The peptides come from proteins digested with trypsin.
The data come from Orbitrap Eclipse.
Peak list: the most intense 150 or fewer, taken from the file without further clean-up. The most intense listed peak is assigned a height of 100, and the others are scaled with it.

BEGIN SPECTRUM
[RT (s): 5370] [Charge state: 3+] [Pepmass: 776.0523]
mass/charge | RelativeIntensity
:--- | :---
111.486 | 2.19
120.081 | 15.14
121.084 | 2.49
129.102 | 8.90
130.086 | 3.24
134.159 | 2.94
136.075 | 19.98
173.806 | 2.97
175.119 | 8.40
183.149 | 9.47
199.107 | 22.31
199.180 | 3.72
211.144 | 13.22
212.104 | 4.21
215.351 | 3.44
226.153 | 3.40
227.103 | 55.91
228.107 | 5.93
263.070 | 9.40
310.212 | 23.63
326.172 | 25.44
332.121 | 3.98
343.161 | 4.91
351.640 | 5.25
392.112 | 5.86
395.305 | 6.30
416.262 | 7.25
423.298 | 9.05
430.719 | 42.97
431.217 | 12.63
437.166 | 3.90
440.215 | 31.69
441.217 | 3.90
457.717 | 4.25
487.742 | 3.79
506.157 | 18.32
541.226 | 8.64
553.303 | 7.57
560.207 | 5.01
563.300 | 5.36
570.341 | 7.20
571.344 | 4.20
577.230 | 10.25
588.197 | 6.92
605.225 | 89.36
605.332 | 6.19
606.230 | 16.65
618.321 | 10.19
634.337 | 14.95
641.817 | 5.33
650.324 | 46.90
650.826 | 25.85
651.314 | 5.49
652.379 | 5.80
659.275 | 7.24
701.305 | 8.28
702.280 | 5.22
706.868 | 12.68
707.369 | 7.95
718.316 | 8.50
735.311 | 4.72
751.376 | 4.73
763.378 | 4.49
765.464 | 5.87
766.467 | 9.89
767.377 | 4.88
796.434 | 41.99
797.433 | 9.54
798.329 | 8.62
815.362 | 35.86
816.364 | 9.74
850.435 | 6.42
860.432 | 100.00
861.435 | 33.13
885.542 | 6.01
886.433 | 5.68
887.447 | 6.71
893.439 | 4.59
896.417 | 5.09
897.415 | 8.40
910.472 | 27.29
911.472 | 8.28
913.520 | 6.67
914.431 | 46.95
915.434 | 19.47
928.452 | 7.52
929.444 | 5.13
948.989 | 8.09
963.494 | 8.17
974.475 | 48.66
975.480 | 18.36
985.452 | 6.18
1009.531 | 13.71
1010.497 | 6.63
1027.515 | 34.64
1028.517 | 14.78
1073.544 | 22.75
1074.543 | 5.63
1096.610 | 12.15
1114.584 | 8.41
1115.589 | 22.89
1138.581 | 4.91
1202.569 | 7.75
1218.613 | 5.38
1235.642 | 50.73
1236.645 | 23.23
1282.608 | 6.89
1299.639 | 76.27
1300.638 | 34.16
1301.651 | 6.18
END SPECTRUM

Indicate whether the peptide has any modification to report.
Yes: oxidation on M1 and oxidation on M17.

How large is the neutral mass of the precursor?
That works out to 2325.135 Da: (m/z − 1.00728) × 3.

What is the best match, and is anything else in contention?
M[+15.9949]DENVPLVIPEVNPEAM[+15.9949]AGIR
Estimated confidence: near certain
Other possibilities: none close

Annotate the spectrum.
- 860.432: y8
- 605.225: b5
- 1299.639: y12
- 227.103: int. PE
- 1235.642: y12-CH4SO
- 974.475: y9
- 914.431: b8
- 650.324: y12²⁺
- 430.719: y8²⁺
- 796.434: y8-CH4SO
- 815.362: b7
- 1027.515: b9
- 1300.638: y12 isotope
- 861.435: y8 isotope
- 440.215: int. ENVP
- 910.472: y9-CH4SO
- 650.826: y12²⁺ isotope
- 326.172: int. PEV
- 310.212: int. VPL
- 1236.645: y12-CH4SO isotope
- 1073.544: y10
- 199.107: int. PE-CO
- 915.434: b8 isotope
- 975.480: y9 isotope
- 506.157: b4
- 606.230: b5 isotope
- 634.337: y6
- 1028.517: b9 isotope
- 211.144: int. PL
- 706.868: y13²⁺
- 431.217: y8²⁺ isotope
- 577.230: a5
- 618.321: y12-CH4SO²⁺
- 816.364: b7 isotope
- 797.433: y8-CH4SO isotope
- 183.149: int. PL-CO
- 263.070: b2
- 423.298: int. PLVI
- 541.226: b5-CH4SO
- 798.329: b7-NH3
- 175.119: y1
- 911.472: y9-CH4SO isotope
- 707.369: y13²⁺ isotope
- 416.262: y4
- 570.341: y6-CH4SO
- 588.197: b5-NH3
- 1282.608: y12-NH3
- 1010.497: b9-NH3
- 850.435: b8-CH4SO
- 1301.651: y12 2nd isotope
- 228.107: int. PE isotope
- 392.112: b3
- 886.433: a8
- 1074.543: y10 isotope
- 563.300: y5
- 702.280: b6
- 896.417: b8-H2O
- 343.161: int. ENV
- 1138.581: y11-CH4SO
- 763.378: y7
- 212.104: int. NP
- 571.344: y6-CH4SO isotope
- 441.217: int. ENVP isotope
- 487.742: y9²⁺